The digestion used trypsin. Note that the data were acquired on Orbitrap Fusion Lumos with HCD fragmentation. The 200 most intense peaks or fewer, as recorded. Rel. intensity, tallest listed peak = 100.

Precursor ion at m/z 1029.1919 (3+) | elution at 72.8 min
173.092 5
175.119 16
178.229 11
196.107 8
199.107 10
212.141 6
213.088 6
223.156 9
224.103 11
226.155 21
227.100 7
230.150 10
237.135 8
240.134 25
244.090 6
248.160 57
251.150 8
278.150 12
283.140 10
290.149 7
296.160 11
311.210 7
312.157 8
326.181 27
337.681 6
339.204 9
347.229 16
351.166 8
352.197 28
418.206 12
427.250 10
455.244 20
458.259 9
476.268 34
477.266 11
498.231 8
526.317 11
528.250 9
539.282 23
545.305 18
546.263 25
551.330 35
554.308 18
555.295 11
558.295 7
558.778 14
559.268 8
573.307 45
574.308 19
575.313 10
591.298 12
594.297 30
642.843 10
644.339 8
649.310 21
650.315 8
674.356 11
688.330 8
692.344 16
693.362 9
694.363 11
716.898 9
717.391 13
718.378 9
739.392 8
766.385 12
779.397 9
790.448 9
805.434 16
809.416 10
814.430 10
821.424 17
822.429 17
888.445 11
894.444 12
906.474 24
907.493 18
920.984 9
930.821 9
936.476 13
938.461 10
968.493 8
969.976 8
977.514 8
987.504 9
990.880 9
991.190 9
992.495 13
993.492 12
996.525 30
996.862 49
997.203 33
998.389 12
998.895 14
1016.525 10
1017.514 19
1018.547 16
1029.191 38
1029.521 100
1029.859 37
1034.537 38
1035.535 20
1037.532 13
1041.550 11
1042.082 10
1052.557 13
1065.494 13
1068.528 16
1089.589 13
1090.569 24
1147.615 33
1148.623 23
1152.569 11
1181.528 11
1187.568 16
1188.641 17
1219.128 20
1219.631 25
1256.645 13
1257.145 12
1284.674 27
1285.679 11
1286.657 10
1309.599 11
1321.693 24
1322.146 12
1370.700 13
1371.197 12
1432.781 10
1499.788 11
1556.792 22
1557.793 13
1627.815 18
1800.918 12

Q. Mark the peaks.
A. 248.160 y2, 347.229 y3, 476.268 y4, 591.298 y5, 692.344 y6, 805.434 y7, 906.474 y8, 1034.537 y9, 1147.615 y10, 1284.674 y11, 642.843 y11 2+, 1499.788 y13, 1556.792 y14, 1627.815 y15, 814.430 y15 2+, 1219.128 y24 2+, 649.310 b6, 888.445 b9, 987.504 b10, 558.778 b11 2+, 1187.568 b12, 594.297 b12 2+, 1286.657 b13, 694.363 b14 2+, 969.976 b20 2+, 230.150 y2-H2O, 458.259 y4-H2O, 1016.525 y9-H2O, 1017.514 y9-NH3, 1090.569 y21-H2O 2+, 240.134 b3-NH3, 326.181 b4-H3PO4, 551.330 b6-H3PO4, 790.448 b9-H3PO4, 1089.589 b12-H3PO4, 545.305 b12-H3PO4 2+, 920.984 b20-H3PO4 2+, 977.514 b21-H3PO4 2+, 1041.550 b22-H3PO4 2+, 1256.645 b26-H3PO4 2+, 1370.700 b28-H3PO4 2+, 996.525 precursor-H3PO4 3+, 1029.191 precursor 3+, 173.092 internal TA, 223.156 internal HI-CO, 226.155 internal PK, 251.150 internal HI, 339.204 internal PAAV, 539.282 internal PAAVEA, 650.315 b6 iso1, 996.862 precursor-H3PO4 3+ iso1, 997.203 precursor-H3PO4 3+ iso2, 1029.521 precursor 3+ iso1, 1029.859 precursor 3+ iso2, 1035.535 y9 iso1, 1148.623 y10 iso1, 1219.631 y24 2+ iso1, 1257.145 b26-H3PO4 2+ iso1, 1285.679 y11 iso1, 1371.197 b28-H3PO4 2+ iso1, 1557.793 y14 iso1

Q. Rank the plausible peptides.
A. AKGS[Phospho]PKPAAVEAVTAAGSQHIQTLTDEVTK, confident, 99%

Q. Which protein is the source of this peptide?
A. Methionine--tRNA ligase, cytoplasmic (Mars1, Q68FL6), residues 824 to 853.

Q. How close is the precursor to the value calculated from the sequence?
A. Error in ppm: +1.5 (calculated m/z 1029.1904).